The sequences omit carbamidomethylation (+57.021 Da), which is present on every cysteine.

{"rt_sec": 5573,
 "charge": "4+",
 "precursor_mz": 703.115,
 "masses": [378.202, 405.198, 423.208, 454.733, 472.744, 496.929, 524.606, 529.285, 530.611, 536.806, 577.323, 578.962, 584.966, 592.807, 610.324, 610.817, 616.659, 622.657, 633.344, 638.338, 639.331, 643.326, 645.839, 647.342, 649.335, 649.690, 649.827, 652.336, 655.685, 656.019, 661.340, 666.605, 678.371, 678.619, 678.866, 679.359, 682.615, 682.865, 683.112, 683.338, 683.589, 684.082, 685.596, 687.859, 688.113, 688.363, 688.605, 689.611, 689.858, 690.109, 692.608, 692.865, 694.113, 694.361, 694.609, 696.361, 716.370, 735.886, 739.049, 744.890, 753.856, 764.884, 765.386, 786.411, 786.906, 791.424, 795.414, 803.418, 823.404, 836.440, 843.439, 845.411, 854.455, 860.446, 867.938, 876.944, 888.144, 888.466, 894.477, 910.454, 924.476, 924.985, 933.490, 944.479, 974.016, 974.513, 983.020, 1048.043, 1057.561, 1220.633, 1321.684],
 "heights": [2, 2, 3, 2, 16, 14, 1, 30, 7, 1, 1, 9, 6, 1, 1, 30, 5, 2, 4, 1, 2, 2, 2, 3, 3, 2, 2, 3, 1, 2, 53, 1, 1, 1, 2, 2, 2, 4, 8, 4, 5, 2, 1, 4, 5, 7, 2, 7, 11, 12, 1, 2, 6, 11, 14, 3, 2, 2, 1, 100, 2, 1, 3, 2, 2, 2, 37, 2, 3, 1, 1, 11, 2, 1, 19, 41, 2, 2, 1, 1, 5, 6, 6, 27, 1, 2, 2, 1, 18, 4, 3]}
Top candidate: not identified

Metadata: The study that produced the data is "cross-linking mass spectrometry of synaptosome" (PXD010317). Derived from Mus musculus. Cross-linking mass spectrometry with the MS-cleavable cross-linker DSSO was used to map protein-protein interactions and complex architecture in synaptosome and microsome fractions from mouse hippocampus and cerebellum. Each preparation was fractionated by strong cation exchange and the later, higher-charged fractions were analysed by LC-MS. Synaptosomes/microsomes isolated by sucrose-gradient centrifugation, cross-linked with 1 mM DSSO, reduced, alkylated, Lys-C/trypsin digested, SCX fractionated; C18 reversed-phase LC on Orbitrap with CID-MS2-MS3-ETD-MS2 acquisition. Recorded for this sample: run type: fraction series; strain: C57BL/6; material: hippocampus; extract: synaptosome fraction; treatment: DSSO cross-linking; fraction: SCX fraction 17. The proteins were cleaved with trypsin. Run on LTQ Orbitrap Elite, fragmented with CID.